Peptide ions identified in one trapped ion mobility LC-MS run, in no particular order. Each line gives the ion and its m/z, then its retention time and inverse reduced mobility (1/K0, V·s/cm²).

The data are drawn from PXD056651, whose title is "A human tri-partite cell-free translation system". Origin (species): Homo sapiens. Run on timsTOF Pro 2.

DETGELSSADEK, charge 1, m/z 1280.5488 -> 1/K0 1.540, RT 21.1 min
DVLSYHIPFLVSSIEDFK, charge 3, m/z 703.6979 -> 1/K0 0.874, RT 104.6 min
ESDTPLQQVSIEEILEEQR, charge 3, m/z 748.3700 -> 1/K0 0.953, RT 99.0 min
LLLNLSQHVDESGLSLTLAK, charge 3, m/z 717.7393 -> 1/K0 0.978, RT 91.7 min
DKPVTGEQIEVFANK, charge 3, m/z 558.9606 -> 1/K0 0.836, RT 54.6 min
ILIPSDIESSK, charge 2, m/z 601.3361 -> 1/K0 0.900, RT 62.9 min
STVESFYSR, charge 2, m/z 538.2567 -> 1/K0 0.849, RT 37.6 min
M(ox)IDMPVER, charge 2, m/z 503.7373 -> 1/K0 0.855, RT 41.9 min
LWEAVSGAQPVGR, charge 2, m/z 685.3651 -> 1/K0 1.025, RT 56.7 min
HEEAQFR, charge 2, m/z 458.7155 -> 1/K0 0.791, RT 10.1 min
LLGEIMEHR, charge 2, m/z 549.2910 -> 1/K0 0.882, RT 47.1 min
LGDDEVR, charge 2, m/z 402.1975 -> 1/K0 0.757, RT 15.4 min
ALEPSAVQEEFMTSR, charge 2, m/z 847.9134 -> 1/K0 1.068, RT 71.0 min
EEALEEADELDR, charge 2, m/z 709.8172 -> 1/K0 0.965, RT 48.3 min
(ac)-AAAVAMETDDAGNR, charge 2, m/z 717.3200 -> 1/K0 1.003, RT 56.8 min
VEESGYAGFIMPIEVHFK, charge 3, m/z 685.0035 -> 1/K0 0.856, RT 96.8 min
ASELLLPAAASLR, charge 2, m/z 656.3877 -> 1/K0 1.021, RT 81.2 min
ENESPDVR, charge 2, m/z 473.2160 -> 1/K0 0.801, RT 11.6 min
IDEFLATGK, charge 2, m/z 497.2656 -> 1/K0 0.809, RT 48.8 min
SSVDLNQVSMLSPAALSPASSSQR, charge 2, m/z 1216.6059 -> 1/K0 1.268, RT 88.5 min
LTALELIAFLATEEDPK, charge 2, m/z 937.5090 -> 1/K0 1.178, RT 105.7 min
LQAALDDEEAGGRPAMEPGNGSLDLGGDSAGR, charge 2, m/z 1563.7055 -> 1/K0 1.390, RT 67.9 min
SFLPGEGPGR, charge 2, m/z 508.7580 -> 1/K0 0.823, RT 45.0 min
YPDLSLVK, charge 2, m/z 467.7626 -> 1/K0 0.797, RT 63.5 min
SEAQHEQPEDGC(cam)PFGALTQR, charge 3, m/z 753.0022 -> 1/K0 0.877, RT 51.6 min
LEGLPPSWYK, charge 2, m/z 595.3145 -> 1/K0 0.890, RT 70.6 min
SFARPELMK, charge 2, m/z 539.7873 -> 1/K0 0.956, RT 38.0 min
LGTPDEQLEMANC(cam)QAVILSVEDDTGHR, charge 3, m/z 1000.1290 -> 1/K0 1.129, RT 86.9 min
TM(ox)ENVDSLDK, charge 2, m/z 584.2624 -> 1/K0 0.876, RT 21.6 min
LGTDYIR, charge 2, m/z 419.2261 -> 1/K0 0.767, RT 35.2 min